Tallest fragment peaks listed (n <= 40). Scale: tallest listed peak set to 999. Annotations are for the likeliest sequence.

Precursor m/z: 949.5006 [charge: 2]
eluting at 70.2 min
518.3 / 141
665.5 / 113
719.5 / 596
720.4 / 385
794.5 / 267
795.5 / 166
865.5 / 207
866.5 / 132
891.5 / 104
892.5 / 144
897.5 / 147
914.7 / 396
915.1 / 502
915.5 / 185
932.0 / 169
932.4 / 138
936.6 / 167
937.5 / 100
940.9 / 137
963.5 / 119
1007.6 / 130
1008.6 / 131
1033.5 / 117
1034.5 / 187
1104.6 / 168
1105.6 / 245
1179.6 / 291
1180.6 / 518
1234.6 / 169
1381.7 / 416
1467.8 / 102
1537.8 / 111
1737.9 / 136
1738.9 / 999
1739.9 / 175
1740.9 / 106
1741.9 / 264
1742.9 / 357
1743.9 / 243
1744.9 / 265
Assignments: 719.5 [y7], 891.5 [y9], 1033.5 [y11], 1104.6 [y12], 518.3 [b3], 665.5 [b4], 794.5 [b5], 865.5 [b6], 936.6 [b7], 1007.6 [b8], 1179.6 [b10], 795.5 [b5 13C], 866.5 [b6 13C], 937.5 [b7 13C]
Possible identities: {"[+304.2071]-GGVFEAAAGDSTVISGR": "probable"}
Mods: a TMTpro tag on the N-terminus
Monoisotopic mass: 1896.9866 Da
Mass error: +0.0 ppm
Matched intensity: 29%
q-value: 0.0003
Taxon: Streptomyces formicae
Measured neutral mass: 1896.987 Da
Residues the ladder does not order: G1-V3, G9-D10, S11-R17

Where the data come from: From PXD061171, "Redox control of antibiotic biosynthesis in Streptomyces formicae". The analysed material came from Streptomyces formicae. The study examines how the formicamycin biosynthetic gene cluster in Streptomyces formicae is regulated by its pathway-specific regulators, including the redox-sensitive MarR-family repressor ForJ. Whole-cell proteomics compared wild type with a forJ deletion mutant grown on solid medium, using TMT16plex multiplexing with high-pH reversed-phase fractionation. Conditions of this sample: material: whole-cell biomass; medium: SFM agar; time: 5 days growth. Protease: trypsin. The fragmentation method was CID, and the measurements were made on Orbitrap Eclipse. Fragment m/z values are accurate only to about 0.5.